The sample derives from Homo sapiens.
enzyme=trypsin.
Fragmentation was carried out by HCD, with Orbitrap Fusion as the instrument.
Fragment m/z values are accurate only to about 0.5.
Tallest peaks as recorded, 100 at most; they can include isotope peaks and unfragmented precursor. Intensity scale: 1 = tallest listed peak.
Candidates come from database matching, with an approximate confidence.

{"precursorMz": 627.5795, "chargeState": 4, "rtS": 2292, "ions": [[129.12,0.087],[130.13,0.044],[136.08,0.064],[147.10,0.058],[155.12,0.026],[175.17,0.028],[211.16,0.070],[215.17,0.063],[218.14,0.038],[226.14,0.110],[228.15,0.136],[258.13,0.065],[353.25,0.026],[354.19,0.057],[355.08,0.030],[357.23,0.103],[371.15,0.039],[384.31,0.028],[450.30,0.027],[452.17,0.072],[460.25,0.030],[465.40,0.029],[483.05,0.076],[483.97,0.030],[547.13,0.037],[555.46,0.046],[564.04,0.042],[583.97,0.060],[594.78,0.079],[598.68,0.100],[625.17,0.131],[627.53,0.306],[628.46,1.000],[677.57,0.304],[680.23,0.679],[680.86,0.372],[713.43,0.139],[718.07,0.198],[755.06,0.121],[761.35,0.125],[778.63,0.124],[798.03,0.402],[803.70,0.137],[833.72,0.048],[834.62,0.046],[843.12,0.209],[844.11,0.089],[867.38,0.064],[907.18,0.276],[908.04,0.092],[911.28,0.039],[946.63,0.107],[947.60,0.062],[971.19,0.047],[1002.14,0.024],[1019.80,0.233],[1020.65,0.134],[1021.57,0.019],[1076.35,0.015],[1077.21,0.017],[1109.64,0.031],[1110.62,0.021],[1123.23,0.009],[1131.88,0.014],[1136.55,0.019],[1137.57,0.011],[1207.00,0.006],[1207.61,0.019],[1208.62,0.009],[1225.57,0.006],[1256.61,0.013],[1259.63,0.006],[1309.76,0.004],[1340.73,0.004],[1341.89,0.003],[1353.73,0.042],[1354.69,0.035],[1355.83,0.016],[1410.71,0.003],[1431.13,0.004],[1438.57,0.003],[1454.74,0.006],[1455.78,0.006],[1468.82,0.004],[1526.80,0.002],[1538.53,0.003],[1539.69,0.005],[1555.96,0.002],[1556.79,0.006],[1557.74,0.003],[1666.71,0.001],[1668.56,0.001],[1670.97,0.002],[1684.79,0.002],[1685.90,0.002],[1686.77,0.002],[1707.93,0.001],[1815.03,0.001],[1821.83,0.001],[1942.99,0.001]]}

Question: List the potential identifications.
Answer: {"VQEIPQKETTPFYPRSPYGAAK": "near certain, 99%"}

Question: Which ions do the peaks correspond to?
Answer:
147.10	y1 +K
218.14	y2 +A
946.63	y9
1109.64	y10 +Y
555.46	y10 2+
1353.73	y12 +PF
677.57	y12 2+
1454.74	y13 +T
778.63	y14 2+ +T
843.12	y15 2+ +E
907.18	y16 2+ +K
971.19	y17 2+ +Q
1019.80	y18 2+ +P
680.23	y18 3+
1076.35	y19 2+ +I
718.07	y19 3+
803.70	y21 3+ +QE
228.15	b2 +VQ
357.23	b3 +E
1815.03	b15
129.12	y1-H2O
211.16	b2-NH3
136.08	imm(Y)
947.60	y9 iso1
1110.62	y10 iso1
1354.69	y12 iso1
1455.78	y13 iso1

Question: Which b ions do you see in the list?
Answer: b2, b3 and b15.

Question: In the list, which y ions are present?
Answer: y1, y2, y9, y10, y12, y13, y14, y15, y16, y17, y18, y19 and y21.

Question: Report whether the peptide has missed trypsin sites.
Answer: 2 missed: after K7 and R15.